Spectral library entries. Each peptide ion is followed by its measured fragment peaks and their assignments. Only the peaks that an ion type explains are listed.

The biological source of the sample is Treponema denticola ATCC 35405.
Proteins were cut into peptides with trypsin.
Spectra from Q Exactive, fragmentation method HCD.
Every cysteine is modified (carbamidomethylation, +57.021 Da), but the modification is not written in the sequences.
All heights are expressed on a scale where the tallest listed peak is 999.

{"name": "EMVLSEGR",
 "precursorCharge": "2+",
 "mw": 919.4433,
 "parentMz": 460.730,
 "peaks": [[158.0921, 199, "y1-NH3+"], [173.1291, 25, "int(LS-CO)"], [175.1193, 258, "y1+"], [183.1127, 18, "int(LS-H2O)"], [185.1650, 149, "int(VL-CO)"], [189.0868, 47, "int(SE-CO)"], [199.0715, 22, "int(SE-H2O)"], [201.1237, 54, "int(LS)"], [203.1211, 87, "int(MV-CO)"], [213.1599, 65, "int(VL)"], [215.1143, 182, "y2-NH3+"], [217.0817, 77, "int(SE)"], [231.1148, 44, "int(MV)"], [232.1408, 636, "y2+"], [233.0957, 640, "a2+"], [243.0808, 120, "b2-H2O+"], [261.0907, 350, "b2+"], [274.1046, 41, "int(SEG)"], [342.1480, 49, "b3-H2O+"], [343.1709, 16, "y3-H2O+"], [344.1570, 65, "y3-NH3+"], [360.1581, 16, "b3+"], [361.1836, 128, "y3+"], [430.2060, 24, "y4-H2O+"], [431.1884, 98, "y4-NH3+"], [448.2156, 971, "y4+"], [543.2896, 86, "y5-H2O+"], [544.2707, 76, "y5-NH3+"], [561.3000, 999, "y5+"], [642.3560, 22, "y6-H2O+"], [643.3420, 12, "y6-NH3+"], [660.3675, 478, "y6+"], [791.4071, 17, "y7+"]]}
Confidence in the match: 99%

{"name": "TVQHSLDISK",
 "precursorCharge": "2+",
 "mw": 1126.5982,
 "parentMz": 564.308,
 "peaks": [[129.1024, 965, "y1-H2O+"], [130.0864, 414, "y1-NH3+"], [147.1130, 562, "y1+"], [173.1287, 999, "a2+"], [183.1129, 134, "b2-H2O+"], [201.1237, 268, "b2+"], [216.1344, 107, "y2-H2O+"], [234.1449, 296, "y2+"], [316.1499, 105, "int(SLD)"], [347.2294, 263, "y3+"], [453.2094, 148, "int(HSLD)"], [455.2402, 88, "y8-H2O++"], [644.3638, 147, "y6-H2O+"], [662.3732, 200, "y6+"], [781.3871, 140, "b7+"], [799.4297, 119, "y7+"]]}
Confidence in the match: 99%

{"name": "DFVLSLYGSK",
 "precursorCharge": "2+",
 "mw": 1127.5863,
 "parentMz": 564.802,
 "peaks": [[120.0810, 335, "immonium F"], [129.1024, 150, "y1-H2O+"], [130.0862, 73, "y1-NH3+"], [136.0758, 125, "immonium Y"], [147.1130, 124, "y1+"], [173.1286, 51, "int(LS-CO)"], [183.1126, 27, "int(LS-H2O)"], [185.1650, 69, "int(VL-CO)"], [201.1237, 83, "int(LS)"], [213.1599, 39, "int(VL)"], [216.1338, 32, "y2-H2O+"], [221.0922, 25, "int(YG)"], [234.1452, 76, "y2+"], [235.1079, 999, "a2+"], [245.0928, 22, "b2-H2O+"], [249.1597, 25, "int(LY-CO)"], [263.1028, 378, "b2+"], [273.1563, 27, "y3-H2O+"], [277.1556, 19, "int(LY)"], [282.1822, 34, "int(VLS-H2O)"], [291.1666, 199, "y3+"], [300.1917, 38, "int(VLS)"], [308.1240, 18, "int(YGS)"], [362.1712, 35, "b3+"], [364.1868, 18, "int(SLY)"], [421.2079, 22, "int(SLYG)"], [436.2202, 26, "y4-H2O+"], [454.2299, 205, "y4+"], [567.3145, 58, "y5+"], [654.3456, 161, "y6+"], [767.4304, 164, "y7+"], [866.5019, 48, "y8+"]]}
Confidence in the match: 99%

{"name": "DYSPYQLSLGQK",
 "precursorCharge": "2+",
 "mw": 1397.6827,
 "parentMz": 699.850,
 "peaks": [[129.1024, 226, "y1-H2O+"], [130.0865, 91, "y1-NH3+"], [136.0758, 321, "immonium Y"], [147.1131, 148, "y1+"], [157.0974, 91, "int(SP-CO)"], [167.0820, 33, "int(SP-H2O)"], [173.1286, 34, "int(LS-CO)"], [185.0923, 92, "int(SP)"], [186.0874, 25, "int(GQ)"], [201.1234, 75, "int(LS)"], [233.1285, 262, "int(PY-CO)"], [242.1495, 43, "int(QL)"], [251.1028, 999, "a2+"], [257.1615, 34, "y2-H2O+"], [258.1457, 66, "y2-NH3+"], [261.1236, 130, "int(PY)"], [275.1716, 48, "y2+"], [279.0977, 213, "b2+"], [292.1297, 70, "int(YQ)"], [315.1636, 27, "y3-NH3+"], [330.1438, 68, "int(YSP-H2O)"], [332.1930, 180, "y3+"], [348.1569, 25, "int(YSP)"], [366.1314, 32, "b3+"], [386.2039, 26, "int(SLGQ)"], [389.1823, 238, "int(PYQ)"], [445.2774, 116, "y4+"], [476.2155, 48, "int(SPYQ)"], [502.2682, 45, "int(PYQL)"], [517.2892, 41, "y9++"], [532.3098, 220, "y5+"], [589.2975, 40, "int(PYQLS)"], [645.3945, 195, "y6+"], [755.4431, 41, "y7-H2O+"], [756.4282, 135, "y7-NH3+"], [773.4528, 124, "y7+"], [936.5154, 141, "y8+"], [1033.5679, 133, "y9+"], [1120.6057, 35, "y10+"]]}
Confidence in the match: 99%

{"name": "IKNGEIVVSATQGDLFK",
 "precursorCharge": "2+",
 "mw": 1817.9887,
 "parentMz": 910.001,
 "peaks": [[120.0810, 123, "immonium F"], [129.1024, 999, "y1-H2O+"], [130.0865, 76, "y1-NH3+"], [147.1131, 147, "y1+"], [242.1866, 128, "b2+"], [283.1049, 45, "int(NGE-H2O)"], [294.1814, 159, "y2+"], [300.1585, 56, "int(GEI)"], [301.1144, 300, "int(NGE)"], [356.2297, 99, "b3+"], [402.1621, 73, "int(TQGD)"], [407.2656, 116, "y3+"], [414.1985, 160, "int(NGEI)"], [522.2944, 46, "y4+"], [525.2690, 60, "b5-NH3+"], [542.2972, 107, "b5+"], [579.3143, 152, "y5+"], [690.3502, 59, "y6-NH3+"], [707.3749, 69, "y6+"], [808.4174, 140, "y7+"], [844.4526, 124, "y16-H2O++"], [853.4650, 42, "y16++"], [879.4577, 117, "y8+"], [966.4897, 305, "y9+"], [1065.5592, 250, "y10+"], [1164.6285, 224, "y11+"], [1277.7100, 109, "y12+"], [1463.7749, 75, "y14+"], [1577.8193, 106, "y15+"]]}
Confidence in the match: 99%